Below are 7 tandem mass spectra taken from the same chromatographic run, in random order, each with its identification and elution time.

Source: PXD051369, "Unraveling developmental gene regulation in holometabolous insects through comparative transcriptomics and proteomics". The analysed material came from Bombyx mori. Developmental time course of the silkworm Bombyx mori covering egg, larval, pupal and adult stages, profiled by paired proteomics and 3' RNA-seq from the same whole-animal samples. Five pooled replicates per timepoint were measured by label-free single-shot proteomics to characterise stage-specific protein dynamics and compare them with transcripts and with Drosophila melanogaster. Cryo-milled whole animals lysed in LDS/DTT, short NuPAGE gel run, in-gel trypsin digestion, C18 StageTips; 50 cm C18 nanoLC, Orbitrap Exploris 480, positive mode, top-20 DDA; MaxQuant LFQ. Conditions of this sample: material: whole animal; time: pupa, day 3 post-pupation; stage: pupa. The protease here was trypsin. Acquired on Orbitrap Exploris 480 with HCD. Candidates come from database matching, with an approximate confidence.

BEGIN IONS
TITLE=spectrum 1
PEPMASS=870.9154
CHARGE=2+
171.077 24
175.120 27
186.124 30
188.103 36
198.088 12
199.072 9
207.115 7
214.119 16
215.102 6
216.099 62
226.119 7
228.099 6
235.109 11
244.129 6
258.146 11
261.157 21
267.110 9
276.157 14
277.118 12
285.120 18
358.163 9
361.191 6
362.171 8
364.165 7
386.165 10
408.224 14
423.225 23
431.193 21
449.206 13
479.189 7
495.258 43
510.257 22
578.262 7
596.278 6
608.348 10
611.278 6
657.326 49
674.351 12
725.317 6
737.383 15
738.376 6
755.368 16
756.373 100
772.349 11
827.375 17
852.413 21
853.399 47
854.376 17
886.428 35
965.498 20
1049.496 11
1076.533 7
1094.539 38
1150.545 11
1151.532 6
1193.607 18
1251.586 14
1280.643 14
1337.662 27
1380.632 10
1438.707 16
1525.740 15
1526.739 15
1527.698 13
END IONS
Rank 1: NTSTGSVELDEISFNK
Match confidence: secure, 99%
Could also be: -
Assigned peaks: {"216.099": "b2", "495.258": "y4", "1094.539": "y9", "188.103": "a2", "1337.662": "y12", "852.413": "y7", "261.157": "y2", "965.498": "y8", "1193.607": "y10", "285.120": "b3-H2O", "1438.707": "y13", "737.383": "y6", "1526.739": "y14 isotope", "1525.740": "y14", "1280.643": "y11", "408.224": "y3", "198.088": "b2-H2O", "608.348": "y5", "386.165": "b4-H2O", "199.072": "b2-NH3", "358.163": "int(ELD)", "1076.533": "y9-H2O", "244.129": "y2-NH3"}
Eluted at 81.2 min

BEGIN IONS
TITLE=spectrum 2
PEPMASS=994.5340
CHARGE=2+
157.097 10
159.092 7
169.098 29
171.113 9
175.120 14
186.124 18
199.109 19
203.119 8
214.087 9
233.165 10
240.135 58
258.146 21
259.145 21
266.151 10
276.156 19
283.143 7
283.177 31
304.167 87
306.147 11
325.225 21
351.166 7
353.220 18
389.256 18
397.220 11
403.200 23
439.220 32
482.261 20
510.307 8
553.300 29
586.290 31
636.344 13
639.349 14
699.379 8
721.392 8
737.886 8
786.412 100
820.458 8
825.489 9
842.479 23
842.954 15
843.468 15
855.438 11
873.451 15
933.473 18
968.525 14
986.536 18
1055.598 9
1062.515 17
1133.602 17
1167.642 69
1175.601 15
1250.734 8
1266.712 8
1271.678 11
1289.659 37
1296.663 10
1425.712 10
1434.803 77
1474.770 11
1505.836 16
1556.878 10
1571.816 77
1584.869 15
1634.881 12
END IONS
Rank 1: VGFLPK[Carbamidomethyl]NLEFSIFYEK
Match confidence: probable, 90%
Could also be: -
Assigned peaks: {"786.412": "y6", "304.167": "b3", "1571.816": "y12", "1289.659": "y10", "439.220": "y3", "586.290": "y4", "283.177": "int(PK[Carbamidomethyl])", "258.146": "y2-H2O", "276.156": "y2", "933.473": "y7", "1062.515": "y8", "842.954": "y13^2", "1175.601": "y9", "639.349": "int(PK[Carbamidomethyl]NLE)", "636.344": "b11-H2O^2", "397.220": "int(PK[Carbamidomethyl]N)", "1271.678": "b11-H2O", "1474.770": "y11", "157.097": "b2", "1055.598": "b9", "737.886": "y11^2", "510.307": "int(LPK[Carbamidomethyl]N)", "699.379": "y5"}
Eluted at 109.8 min

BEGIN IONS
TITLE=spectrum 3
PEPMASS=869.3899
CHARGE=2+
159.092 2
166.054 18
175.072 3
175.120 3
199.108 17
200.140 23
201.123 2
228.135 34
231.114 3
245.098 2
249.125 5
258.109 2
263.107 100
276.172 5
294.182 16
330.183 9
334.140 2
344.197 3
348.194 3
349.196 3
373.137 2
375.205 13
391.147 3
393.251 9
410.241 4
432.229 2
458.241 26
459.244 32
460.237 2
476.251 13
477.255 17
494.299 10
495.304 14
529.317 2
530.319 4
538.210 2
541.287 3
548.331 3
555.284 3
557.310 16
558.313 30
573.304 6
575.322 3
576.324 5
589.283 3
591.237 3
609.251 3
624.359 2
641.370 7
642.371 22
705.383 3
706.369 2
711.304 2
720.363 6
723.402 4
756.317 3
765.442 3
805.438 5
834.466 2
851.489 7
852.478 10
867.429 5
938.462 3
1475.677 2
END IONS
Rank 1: SSTDFAFFKEDSLPM[Oxidation]
Match confidence: probable, 95%
Could also be: -
Assigned peaks: {"263.107": "y2", "166.054": "y1", "199.108": "y2-CH4SO", "391.147": "b4", "609.251": "b6", "756.317": "b7", "175.072": "b2", "591.237": "b6-H2O", "258.109": "b3-H2O", "1475.677": "b13", "245.098": "y2-H2O", "373.137": "b4-H2O", "538.210": "b5", "334.140": "int(DFA)"}
Eluted at 98.9 min

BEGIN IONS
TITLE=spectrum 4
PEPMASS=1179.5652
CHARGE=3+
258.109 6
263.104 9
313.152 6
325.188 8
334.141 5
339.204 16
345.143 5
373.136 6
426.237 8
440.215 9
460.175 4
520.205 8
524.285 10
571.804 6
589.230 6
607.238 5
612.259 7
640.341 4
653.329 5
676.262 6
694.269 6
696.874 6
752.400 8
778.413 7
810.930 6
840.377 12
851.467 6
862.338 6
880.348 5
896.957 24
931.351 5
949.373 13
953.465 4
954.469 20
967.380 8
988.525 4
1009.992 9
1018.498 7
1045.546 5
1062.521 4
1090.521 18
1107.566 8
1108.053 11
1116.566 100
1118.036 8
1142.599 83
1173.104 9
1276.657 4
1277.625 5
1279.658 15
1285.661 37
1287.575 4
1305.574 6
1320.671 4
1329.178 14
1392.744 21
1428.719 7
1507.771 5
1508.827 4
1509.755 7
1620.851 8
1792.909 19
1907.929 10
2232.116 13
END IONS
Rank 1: FDAGESSWSPQIPVQN[Deamidated]GDIDLHPGHVVESYVR
Match confidence: secure, 99%
Could also be: -
Assigned peaks: {"1116.566": "y20^2", "1142.599": "y10", "1285.661": "y23^2", "896.957": "y16^2", "1392.744": "y12", "954.469": "y17^2", "1792.909": "y16", "339.204": "int(PQI)", "1279.658": "y11", "1329.178": "y24^2", "2232.116": "y20", "949.373": "b9-H2O", "1108.053": "y20-NH3^2", "524.285": "y4", "1907.929": "y17", "1009.992": "y18-NH3^2", "1173.104": "y21^2", "440.215": "int(PVQN[Deamidated])", "263.104": "b2", "426.237": "y7^2", "752.400": "y6", "1620.851": "y14", "967.380": "b9", "520.205": "b5", "1107.566": "y20-H2O^2", "325.188": "int(PVQ)", "1018.498": "y18^2", "676.262": "b7-H2O", "851.467": "y7", "571.804": "y10^2", "373.136": "int(DAGE)", "696.874": "y12^2", "589.230": "b6-H2O", "862.338": "b8-H2O", "258.109": "int(AGE)", "810.930": "y14^2", "313.152": "int(SPQ)", "1305.574": "b12", "694.269": "b7", "607.238": "b6", "334.141": "b3", "653.329": "y5", "1507.771": "y13", "345.143": "int(AGES)", "1045.546": "y9", "880.348": "b8", "988.525": "y8", "1287.575": "b12-H2O", "1320.671": "y24-NH3^2", "1276.657": "y23-H2O^2"}
Eluted at 98.1 min

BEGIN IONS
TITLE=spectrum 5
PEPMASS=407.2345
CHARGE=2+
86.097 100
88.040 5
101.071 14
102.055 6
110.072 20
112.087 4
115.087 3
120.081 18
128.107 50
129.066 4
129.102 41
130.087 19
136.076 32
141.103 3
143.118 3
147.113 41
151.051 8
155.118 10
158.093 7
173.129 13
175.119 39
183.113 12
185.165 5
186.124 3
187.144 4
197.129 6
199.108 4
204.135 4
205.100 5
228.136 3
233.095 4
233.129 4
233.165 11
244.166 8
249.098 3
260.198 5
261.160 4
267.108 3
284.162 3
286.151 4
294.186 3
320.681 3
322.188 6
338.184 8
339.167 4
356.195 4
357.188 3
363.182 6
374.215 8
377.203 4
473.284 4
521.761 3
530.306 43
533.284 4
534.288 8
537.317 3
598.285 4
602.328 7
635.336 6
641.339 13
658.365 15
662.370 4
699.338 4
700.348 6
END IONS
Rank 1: [Acetyl]-LQGVAQR
Match confidence: probable, 90%
Could also be: -
Assigned peaks: {"86.097": "L/I immonium", "128.107": "a1", "530.306": "y5", "175.119": "y1", "658.365": "y6", "101.071": "Q immonium", "641.339": "y6-NH3", "374.215": "y3", "158.093": "y1-NH3", "112.087": "R-NH3 immonium", "473.284": "y4", "356.195": "int(QGVA)", "286.151": "y2-NH3", "284.162": "b2", "228.136": "int(GVA)", "357.188": "y3-NH3"}
Eluted at 38.5 min

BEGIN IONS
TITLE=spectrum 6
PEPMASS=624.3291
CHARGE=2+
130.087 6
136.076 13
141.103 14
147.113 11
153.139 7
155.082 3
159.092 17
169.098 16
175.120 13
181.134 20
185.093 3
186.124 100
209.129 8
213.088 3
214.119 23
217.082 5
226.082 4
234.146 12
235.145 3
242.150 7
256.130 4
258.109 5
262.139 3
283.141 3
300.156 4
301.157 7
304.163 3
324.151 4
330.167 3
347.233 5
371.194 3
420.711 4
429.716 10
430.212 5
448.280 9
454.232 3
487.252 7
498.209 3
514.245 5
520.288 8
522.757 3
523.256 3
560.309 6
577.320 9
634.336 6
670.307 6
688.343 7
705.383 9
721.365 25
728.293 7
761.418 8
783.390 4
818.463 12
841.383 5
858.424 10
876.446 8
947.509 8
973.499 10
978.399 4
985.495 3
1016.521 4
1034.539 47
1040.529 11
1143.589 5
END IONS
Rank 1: NVSELQETISK
Match confidence: secure, 99%
Could also be: -
Assigned peaks: {"186.124": "a2", "1034.539": "y9", "214.119": "b2", "234.146": "y2", "818.463": "y7", "147.113": "y1", "577.320": "y5", "448.280": "y4", "705.383": "y6", "947.509": "y8", "242.150": "int(LQ)", "130.087": "y1-NH3", "217.082": "int(SE)", "258.109": "int(QE)", "347.233": "y3", "1016.521": "y9-H2O", "330.167": "int(SEL)", "371.194": "int(ELQ)", "283.141": "b3-H2O"}
Eluted at 54.5 min

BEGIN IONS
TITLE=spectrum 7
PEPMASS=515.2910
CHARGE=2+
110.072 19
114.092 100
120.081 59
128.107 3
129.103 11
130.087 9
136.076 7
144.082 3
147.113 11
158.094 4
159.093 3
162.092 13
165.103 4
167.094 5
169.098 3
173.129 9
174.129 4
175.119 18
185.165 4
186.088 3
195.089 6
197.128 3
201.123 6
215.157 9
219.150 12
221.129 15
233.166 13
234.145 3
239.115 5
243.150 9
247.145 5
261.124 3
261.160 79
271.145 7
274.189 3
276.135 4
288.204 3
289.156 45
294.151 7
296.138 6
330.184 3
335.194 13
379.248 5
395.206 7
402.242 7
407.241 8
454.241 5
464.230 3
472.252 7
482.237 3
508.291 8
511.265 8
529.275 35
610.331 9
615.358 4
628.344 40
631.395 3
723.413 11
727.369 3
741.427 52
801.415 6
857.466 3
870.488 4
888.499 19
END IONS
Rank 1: [Acetyl]-VFLVGHTSK
Match confidence: probable, 85%
Could also be: anything else - outside chance, 15%
Assigned peaks: {"114.092": "a1", "261.160": "a2", "120.081": "F immonium", "741.427": "y7", "289.156": "b2", "628.344": "y6", "529.275": "y5", "110.072": "H immonium", "888.499": "y8", "335.194": "y3", "147.113": "y1", "723.413": "y7-H2O", "129.103": "y1-H2O", "610.331": "y6-H2O", "130.087": "y1-NH3", "511.265": "y5-H2O", "407.241": "int(LVGH)", "472.252": "y4", "402.242": "b3", "395.206": "int(VGHT)", "271.145": "b2-H2O", "296.138": "int(GHT)", "195.089": "int(GH)", "454.241": "y4-H2O", "239.115": "int(HT)", "167.094": "int(GH-CO)", "870.488": "y8-H2O", "234.145": "y2"}
Eluted at 84.7 min